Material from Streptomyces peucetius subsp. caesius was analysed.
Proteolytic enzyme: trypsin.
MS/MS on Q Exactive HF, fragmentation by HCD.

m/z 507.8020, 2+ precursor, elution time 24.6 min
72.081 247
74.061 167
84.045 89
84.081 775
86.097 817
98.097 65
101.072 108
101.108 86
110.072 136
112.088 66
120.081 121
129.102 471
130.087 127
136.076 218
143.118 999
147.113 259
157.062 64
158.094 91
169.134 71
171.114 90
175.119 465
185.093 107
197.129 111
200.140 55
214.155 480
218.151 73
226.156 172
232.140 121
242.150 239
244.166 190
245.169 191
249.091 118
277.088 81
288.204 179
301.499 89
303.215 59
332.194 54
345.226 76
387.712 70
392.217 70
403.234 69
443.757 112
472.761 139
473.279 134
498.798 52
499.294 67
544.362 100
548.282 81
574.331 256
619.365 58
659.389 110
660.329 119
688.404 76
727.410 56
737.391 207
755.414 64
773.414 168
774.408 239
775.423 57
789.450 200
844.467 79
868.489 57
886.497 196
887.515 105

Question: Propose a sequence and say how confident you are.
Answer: KPTGTLEIR
Chance of being right: 98%
Also possible: none found

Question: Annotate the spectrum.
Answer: y1 +R = 175.119, y2 +I = 288.204, y6 = 688.404, y7 +T = 789.450, y8 +P = 886.497, y8^2+ = 443.757, b2 +KP = 226.156, b7 = 727.410, y1-NH3 = 158.094, y8-H2O = 868.489, a1 = 101.108, precursor-H2O^2+ = 498.798, precursor-NH3^2+ = 499.294, imm. T = 74.061, imm. E-H2O = 84.045, imm. K-NH3 = 84.081, imm. L/I = 86.097, imm. R-NH3 = 112.088
Probable co-eluting peptide: AGLDDLQKR (2+, m/z 508.28): b3 = 242.150, y2 = 303.215, y4 = 544.362, y5 = 659.389, y6 = 774.408